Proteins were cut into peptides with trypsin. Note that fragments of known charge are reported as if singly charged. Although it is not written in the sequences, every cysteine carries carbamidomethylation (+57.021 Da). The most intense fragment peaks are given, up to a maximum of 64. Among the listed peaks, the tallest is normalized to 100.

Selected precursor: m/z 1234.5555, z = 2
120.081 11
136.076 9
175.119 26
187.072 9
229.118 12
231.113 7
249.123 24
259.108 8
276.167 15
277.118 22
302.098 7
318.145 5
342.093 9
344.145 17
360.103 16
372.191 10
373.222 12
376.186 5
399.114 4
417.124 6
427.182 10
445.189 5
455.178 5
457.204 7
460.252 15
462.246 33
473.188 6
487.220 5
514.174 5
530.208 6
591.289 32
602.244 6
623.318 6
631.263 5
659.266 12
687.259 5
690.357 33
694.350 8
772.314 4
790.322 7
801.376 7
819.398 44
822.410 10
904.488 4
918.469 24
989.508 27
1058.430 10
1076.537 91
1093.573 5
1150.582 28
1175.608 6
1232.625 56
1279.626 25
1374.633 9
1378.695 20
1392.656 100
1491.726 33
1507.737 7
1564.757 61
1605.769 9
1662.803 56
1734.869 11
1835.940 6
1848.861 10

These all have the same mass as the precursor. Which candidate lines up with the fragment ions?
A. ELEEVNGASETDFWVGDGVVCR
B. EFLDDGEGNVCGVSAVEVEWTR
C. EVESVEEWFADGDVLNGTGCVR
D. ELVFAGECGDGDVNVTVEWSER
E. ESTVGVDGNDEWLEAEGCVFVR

Best fit: B
A count of matched b and y ions gives 1 for A, 17 for B, 3 for C, 1 for D and 1 for E.

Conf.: firm
Assigned peaks:
m/z 120.081: imm(F)
m/z 175.119: y1
m/z 187.072: GE internal
m/z 229.118: LD internal
m/z 249.123: a2
m/z 259.108: b2-H2O
m/z 276.167: y2
m/z 277.118: b2
m/z 302.098: DGE internal
m/z 344.145: LDD internal
m/z 372.191: b3-H2O
m/z 376.186: FLD internal
m/z 417.124: DDGE internal
m/z 462.246: y3
m/z 487.220: b4-H2O
m/z 591.289: y4
m/z 602.244: b5-H2O
m/z 659.266: b6-H2O
m/z 690.357: y5
m/z 819.398: y6
m/z 918.469: y7
m/z 989.508: y8
m/z 1076.537: y9
m/z 1175.608: y10
m/z 1232.625: y11
m/z 1392.656: y12
m/z 1491.726: y13
m/z 1605.769: y14
m/z 1662.803: y15
m/z 1848.861: y17